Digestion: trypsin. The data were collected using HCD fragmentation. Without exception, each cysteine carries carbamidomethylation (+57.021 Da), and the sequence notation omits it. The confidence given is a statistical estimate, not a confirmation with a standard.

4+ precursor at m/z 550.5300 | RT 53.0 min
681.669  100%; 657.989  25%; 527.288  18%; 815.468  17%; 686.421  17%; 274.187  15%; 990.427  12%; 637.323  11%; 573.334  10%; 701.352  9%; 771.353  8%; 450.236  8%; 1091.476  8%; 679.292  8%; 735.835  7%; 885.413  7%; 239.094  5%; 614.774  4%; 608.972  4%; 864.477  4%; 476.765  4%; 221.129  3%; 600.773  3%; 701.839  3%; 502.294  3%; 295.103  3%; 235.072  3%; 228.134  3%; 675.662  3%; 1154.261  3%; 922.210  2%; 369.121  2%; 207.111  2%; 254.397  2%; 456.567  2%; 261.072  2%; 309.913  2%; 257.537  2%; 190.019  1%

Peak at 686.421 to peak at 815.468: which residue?
A residue mass of 129.043, that of glutamate (E), matches the observed gap of 129.047.

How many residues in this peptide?
Residue count: 19.

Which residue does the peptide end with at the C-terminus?
R = arginine.

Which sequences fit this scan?
GVAFDREQQDTHELAVEVR
Posterior probability: 99%
Other contenders: none in contention

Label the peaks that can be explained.
274.187 -> y2; 502.294 -> y4; 573.334 -> y5; 686.421 -> y6; 815.468 -> y7; 476.765 -> y8++; 527.288 -> y9++; 608.972 -> y15+++; 657.989 -> y16+++; 681.669 -> y17+++; 228.134 -> b3; 675.662 -> b18+++; 885.413 -> b8-H2O

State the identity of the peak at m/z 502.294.
m/z 502.294 is labelled y4, which refers to the last 4 residues (VEVR), charge 1+.